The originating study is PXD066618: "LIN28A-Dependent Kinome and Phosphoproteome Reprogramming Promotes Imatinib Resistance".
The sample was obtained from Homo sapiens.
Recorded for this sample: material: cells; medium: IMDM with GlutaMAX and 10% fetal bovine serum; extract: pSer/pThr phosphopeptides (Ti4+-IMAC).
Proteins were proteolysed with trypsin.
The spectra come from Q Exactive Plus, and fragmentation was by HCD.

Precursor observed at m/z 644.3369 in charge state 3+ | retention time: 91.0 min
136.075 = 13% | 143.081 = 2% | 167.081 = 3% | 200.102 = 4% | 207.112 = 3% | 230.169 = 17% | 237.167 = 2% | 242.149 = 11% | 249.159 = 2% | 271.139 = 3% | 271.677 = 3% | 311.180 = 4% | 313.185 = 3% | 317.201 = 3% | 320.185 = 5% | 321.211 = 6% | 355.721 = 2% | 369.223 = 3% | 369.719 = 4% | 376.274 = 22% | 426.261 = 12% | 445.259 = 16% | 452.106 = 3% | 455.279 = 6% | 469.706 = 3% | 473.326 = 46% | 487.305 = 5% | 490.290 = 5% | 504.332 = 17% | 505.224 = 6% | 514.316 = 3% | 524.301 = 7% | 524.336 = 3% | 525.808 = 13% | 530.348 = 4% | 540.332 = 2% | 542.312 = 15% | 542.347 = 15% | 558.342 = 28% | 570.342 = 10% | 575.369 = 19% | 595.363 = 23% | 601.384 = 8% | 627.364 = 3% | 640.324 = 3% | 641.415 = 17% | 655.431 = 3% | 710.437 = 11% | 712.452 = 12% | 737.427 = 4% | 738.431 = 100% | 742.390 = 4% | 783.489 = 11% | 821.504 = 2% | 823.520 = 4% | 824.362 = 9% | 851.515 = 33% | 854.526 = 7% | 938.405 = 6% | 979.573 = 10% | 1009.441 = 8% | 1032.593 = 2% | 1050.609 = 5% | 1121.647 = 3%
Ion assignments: 136.075 is imm Y, 143.081 is int. AA, 200.102 is int. AQ, 230.169 is intact tag, 242.149 is int. QI, 317.201 is b1+, 369.719 is y4++, 376.274 is y1+, 426.261 is y5++, 445.259 is b2+, 452.106 is int. C(triox)DNA, 487.305 is y2-NH3+, 504.332 is y2+, 530.348 is a3+, 540.332 is b3-H2O+, 558.342 is b3+, 575.369 is y3+, 738.431 is y4+, 824.362 is b5+, 851.515 is y5+, 938.405 is b6+, 1009.441 is b7+
Suggested sequence: (tmt)-SQIC(triox)DNAALYAQK(tmt) 0.90
Chemical formula: C76[13C]8H137N19[15N]2O28S | Mass error: +0.9 ppm | Share of listed intensity explained: 53% | Bond coverage: 11 of 12 | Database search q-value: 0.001 | Protein match: Exportin-2 (CSE1L, P55060) | Position in protein: 269-281 | Precursor neutral mass: 1929.989 Da | Stretches of unproven order: C4-D5